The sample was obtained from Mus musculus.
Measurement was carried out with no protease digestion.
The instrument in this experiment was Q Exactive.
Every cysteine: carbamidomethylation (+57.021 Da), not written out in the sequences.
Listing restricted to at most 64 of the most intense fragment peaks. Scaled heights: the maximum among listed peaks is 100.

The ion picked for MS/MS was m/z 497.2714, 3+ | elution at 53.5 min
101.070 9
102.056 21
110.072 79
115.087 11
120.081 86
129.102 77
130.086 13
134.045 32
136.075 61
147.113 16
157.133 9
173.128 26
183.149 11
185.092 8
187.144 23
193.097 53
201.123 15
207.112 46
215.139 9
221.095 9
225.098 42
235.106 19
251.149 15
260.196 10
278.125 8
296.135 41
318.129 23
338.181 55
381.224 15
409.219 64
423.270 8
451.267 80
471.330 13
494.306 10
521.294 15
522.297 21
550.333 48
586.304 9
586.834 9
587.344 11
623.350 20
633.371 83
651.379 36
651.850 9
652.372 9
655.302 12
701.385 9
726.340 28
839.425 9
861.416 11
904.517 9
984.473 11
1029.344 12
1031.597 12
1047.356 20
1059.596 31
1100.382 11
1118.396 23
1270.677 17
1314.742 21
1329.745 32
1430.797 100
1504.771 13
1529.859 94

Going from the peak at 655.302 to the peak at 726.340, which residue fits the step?
Gap of 71.038 observed, consistent with residue mass 71.037 for alanine (A).

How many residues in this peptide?
14 residues.

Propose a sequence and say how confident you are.
HSLLVTLASHLPSD
Posterior probability: 99%

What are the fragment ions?
Imm-H 110.072
y1 134.045
b2 225.098
int ASH-H2O 278.125
int ASH 296.135
y3 318.129
b3 338.181
int LASH 409.219
a4 423.270
b4 451.267
b10-H2O++ 521.294
b5 550.333
b6 651.379
y6 655.302
y7 726.340
y8 839.425
b9-H2O 904.517
a10 1031.597
b10 1059.596

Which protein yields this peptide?
Hemoglobin subunit alpha (HBA, P01966, Bos taurus), residues 104 to 117.

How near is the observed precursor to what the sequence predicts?
Theory gives m/z 497.2718; the error is then -0.9 ppm.

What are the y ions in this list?
y1, y3, y6, y7 and y8.

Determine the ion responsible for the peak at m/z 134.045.
That peak, m/z 134.045, is y1: the last residue (D), charge 1+.